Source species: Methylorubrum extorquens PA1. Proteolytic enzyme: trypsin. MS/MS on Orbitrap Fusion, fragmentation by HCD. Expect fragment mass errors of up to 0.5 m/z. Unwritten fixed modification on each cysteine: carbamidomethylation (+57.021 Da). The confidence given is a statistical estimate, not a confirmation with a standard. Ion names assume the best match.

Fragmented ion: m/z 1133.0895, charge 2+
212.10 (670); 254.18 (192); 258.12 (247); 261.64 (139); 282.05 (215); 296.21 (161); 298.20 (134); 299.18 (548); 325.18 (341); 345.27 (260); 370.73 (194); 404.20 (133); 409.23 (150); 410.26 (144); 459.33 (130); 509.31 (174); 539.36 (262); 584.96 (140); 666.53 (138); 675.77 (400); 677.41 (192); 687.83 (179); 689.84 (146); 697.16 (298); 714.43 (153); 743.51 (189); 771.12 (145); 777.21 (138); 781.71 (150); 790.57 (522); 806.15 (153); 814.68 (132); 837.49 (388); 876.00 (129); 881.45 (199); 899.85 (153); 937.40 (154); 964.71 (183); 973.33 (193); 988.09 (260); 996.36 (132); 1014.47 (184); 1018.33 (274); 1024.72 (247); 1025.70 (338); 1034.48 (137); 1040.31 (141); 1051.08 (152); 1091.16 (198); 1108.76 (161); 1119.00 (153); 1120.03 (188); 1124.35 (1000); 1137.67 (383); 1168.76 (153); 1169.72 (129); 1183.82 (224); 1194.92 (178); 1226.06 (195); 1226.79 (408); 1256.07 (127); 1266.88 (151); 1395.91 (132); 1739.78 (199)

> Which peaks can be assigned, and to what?
y3 +IGR = 345.27; y6 +QGF = 677.41; y7 +L = 790.57; y9 +AY = 1024.72; y10 +I = 1137.67; y11 +E = 1266.88; y12 +E = 1395.91; y15 +ACL = 1739.78; b3 +QGL = 299.18; b3-17 = 282.05; b4-18 = 409.23; b5-17 = 509.31; prec-18^2+ = 1124.35

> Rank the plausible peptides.
1) QGLQVACLEEIAYLQGFIGR (almost certain)

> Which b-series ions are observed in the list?
b3.

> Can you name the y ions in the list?
y3, y6, y7, y9, y10, y11, y12 and y15.

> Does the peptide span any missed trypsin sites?
The peptide contains none.

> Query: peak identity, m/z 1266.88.
You are looking at y11 at m/z 1266.88, which corresponds to the last 11 residues (EIAYLQGFIGR), charge 1+.